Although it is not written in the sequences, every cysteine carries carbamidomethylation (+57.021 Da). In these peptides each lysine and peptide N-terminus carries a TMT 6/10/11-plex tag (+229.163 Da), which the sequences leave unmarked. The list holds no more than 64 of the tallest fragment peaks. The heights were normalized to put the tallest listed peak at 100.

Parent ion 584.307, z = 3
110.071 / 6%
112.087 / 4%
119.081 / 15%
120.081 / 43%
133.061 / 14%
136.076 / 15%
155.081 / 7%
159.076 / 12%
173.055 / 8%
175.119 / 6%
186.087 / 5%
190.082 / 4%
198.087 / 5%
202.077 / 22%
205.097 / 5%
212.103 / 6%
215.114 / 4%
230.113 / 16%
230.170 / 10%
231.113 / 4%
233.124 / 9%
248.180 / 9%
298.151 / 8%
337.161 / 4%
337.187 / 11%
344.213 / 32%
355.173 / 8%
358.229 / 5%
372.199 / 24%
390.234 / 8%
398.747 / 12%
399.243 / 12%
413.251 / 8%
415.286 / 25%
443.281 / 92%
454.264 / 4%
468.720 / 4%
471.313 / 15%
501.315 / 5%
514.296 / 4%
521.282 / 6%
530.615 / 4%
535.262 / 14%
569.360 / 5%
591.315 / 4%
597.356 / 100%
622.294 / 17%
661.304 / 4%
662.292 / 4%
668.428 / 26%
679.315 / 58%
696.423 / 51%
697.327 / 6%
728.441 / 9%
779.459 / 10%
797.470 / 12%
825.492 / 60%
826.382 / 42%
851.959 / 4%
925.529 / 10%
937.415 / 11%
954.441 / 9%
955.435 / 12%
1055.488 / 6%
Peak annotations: 597.36 = b4 | 443.28 = b2 | 679.32 = y7 | 696.42 = b5 | 120.08 = imm F | 826.38 = y8 | 344.21 = b1 | 668.43 = a5 | 415.29 = a2 | 372.20 = y4 | 622.29 = y6 | 230.11 = internal TQ | 136.08 = imm Y | 535.26 = y5 | 797.47 = b6 | 937.42 = y9-17 | 925.53 = b7 | 230.17 = intact tag | 779.46 = b6-18 | 954.44 = y9 | 355.17 = y4-17 | 298.15 = y3-17 | 155.08 = internal PG | 175.12 = y1 | 212.10 = internal TQ-18 | 1055.49 = y10 | 198.09 = internal GGT[-18.0106] | 205.10 = internal FG | 569.36 = a4 | 112.09 = imm R-17 | 468.72 = y9-18^2 | 662.29 = y7-17 | 661.30 = y7-18
Potential peptides:
* NVPGVTQFGSYGGT[-18.0106]R (0.85)
* another sequence or form (0.15)
Explained intensity: 69% | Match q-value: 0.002 | Protein: TonB-dependent siderophore receptor (EU348_12360, A0A411DNI3) | Residues: 87-101

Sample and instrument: The sample is from Chryseobacterium sp. P567. Experimental condition: strain: WX1; material: cells; time: 24 h; medium: doxycycline degradation medium. Peptides were generated by digestion with trypsin. Data were collected with HCD fragmentation on Orbitrap Exploris 480.